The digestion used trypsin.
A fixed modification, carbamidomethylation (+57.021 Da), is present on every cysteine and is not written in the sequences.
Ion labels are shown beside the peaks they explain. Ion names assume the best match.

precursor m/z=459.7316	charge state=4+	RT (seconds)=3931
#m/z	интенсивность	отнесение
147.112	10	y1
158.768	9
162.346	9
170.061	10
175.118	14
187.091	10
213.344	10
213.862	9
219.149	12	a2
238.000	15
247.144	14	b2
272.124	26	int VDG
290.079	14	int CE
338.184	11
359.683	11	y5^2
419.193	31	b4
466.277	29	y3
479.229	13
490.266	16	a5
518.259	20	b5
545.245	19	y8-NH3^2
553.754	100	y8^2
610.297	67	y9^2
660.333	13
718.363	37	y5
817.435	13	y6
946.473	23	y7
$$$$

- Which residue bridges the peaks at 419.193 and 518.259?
  A difference of 99.066 is observed; it matches valine (V), residue mass 99.068.

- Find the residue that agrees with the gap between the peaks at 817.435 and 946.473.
  Peak-to-peak difference 129.038; matches glutamate (E), residue mass 129.043.

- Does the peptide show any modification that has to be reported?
  No modification to report.

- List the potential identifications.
  FVDGVVICEVHDYRK
Probability: 99%
Alternative assignments: none close

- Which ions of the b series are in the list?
  b2, b4 and b5.

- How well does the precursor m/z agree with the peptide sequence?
  Calculation gives m/z 459.7332, hence an error of -3.4 ppm.